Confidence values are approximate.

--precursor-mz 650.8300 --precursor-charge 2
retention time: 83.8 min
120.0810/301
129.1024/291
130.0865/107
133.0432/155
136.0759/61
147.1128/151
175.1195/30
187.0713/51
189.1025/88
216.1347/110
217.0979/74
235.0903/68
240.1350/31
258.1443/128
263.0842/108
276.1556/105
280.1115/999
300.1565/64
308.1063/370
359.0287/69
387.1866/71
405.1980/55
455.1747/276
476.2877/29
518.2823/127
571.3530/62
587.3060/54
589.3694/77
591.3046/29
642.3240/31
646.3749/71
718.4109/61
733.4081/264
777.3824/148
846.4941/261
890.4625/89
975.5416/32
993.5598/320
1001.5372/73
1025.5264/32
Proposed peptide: C(+57.02)FFLSKIEEK
Posterior probability: 0.90
Not ruled out: none found
Elemental formula: C60H93N13O17S
Monoisotopic mass: 1299.6533 Da
Share of listed intensity explained: 76%
Protein match: DNA-dependent protein kinase catalytic subunit (PRKDC, P78527)
Location: 3187-3196
Species: Homo sapiens
Measured neutral mass: 1299.645 Da
Fragment matches:
120.0810/301 "immonium F"
129.1024/291 "y1-H2O"
130.0865/107 "y1-NH3"
133.0432/155 "a1"
136.0759/61 "?"
147.1128/151 "y1"
175.1195/30 "?"
187.0713/51 "?"
189.1025/88 "?"
216.1347/110 "int SK"
217.0979/74 "?"
235.0903/68 "?"
240.1350/31 "?"
258.1443/128 "y2-H2O"
263.0842/108 "?"
276.1556/105 "y2"
280.1115/999 "a2"
300.1565/64 "?"
308.1063/370 "b2"
359.0287/69 "?"
387.1866/71 "y3-H2O"
405.1980/55 "y3"
455.1747/276 "b3"
476.2877/29 "int FLSK"
518.2823/127 "y4"
571.3530/62 "?"
587.3060/54 "?"
589.3694/77 "?"
591.3046/29 "?"
642.3240/31 "precursor-NH3++"
646.3749/71 "y5"
718.4109/61 "?"
733.4081/264 "y6"
777.3824/148 "?"
846.4941/261 "y7"
890.4625/89 "?"
975.5416/32 "?"
993.5598/320 "y8"
1001.5372/73 "?"
1025.5264/32 "?"

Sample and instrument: The sample was taken from Homo sapiens. Digestion was done with trypsin. These are HCD spectra.